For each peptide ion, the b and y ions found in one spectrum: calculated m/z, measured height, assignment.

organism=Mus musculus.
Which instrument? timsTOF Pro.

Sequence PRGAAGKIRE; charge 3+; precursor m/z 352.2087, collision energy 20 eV
[301.685, 34] <y5^2>
[304.162, 43] <y2>
[311.183, 32] <b3>
[319.690, 42] <b7^2>
[337.203, 43] <y6^2>
[376.232, 43] <b8^2>
[382.220, 66] <b4>
[401.233, 20] <y8^2>
[417.246, 79] <y3>
[453.257, 42] <b5>
[479.283, 37] <y9^2>
[510.278, 100] <b6>
[545.341, 62] <y4>
[602.362, 71] <y5>
[638.373, 45] <b7>
[673.399, 28] <y6>
[751.457, 5] <b8>
[801.458, 29] <y8>

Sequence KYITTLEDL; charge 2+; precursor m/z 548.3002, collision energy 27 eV
[376.171, 23] <y3>
[405.250, 49] <b3>
[489.255, 24] <y4>
[506.297, 13] <b4>
[590.303, 20] <y5>
[607.345, 55] <b5>
[691.351, 45] <y6>
[720.429, 63] <b6>
[804.435, 9] <y7>
[849.472, 100] <b7>
[964.499, 52] <b8>
[967.498, 12] <y8>

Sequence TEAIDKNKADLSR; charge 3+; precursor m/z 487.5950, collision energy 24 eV
[375.235, 60] <y3>
[415.219, 34] <b4>
[466.270, 44] <y8^2>
[486.261, 29] <b9^2>
[490.262, 21] <y4>
[523.783, 49] <y9^2>
[530.246, 43] <b5>
[543.775, 54] <b10^2>
[561.299, 81] <y5>
[580.325, 76] <y10^2>
[615.844, 100] <y11^2>
[680.365, 36] <y12^2>
[689.394, 16] <y6>
[772.384, 31] <b7>
[803.437, 5] <y7>
[931.532, 33] <y8>
[1046.559, 41] <y9>

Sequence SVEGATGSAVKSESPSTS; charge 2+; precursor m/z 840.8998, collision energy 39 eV
[316.150, 32] <b3>
[373.172, 51] <b4>
[391.182, 100] <y4>
[478.214, 47] <y5>
[545.257, 8] <b6>
[602.278, 29] <b7>
[689.310, 36] <b8>
[694.289, 35] <y7>
[760.347, 7] <b9>
[822.384, 21] <y8>
[859.416, 42] <b10>
[921.452, 35] <y9>
[987.511, 23] <b11>
[992.490, 28] <y10>
[1079.521, 30] <y11>

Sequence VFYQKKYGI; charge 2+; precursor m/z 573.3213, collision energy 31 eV
[352.187, 40] <y3>
[410.207, 37] <b3>
[480.282, 46] <y4>
[538.266, 53] <b4>
[608.377, 41] <y5>
[666.361, 31] <b5>
[736.435, 65] <y6>
[794.456, 43] <b6>
[899.499, 100] <y7>
[957.519, 49] <b7>
[1046.567, 47] <y8>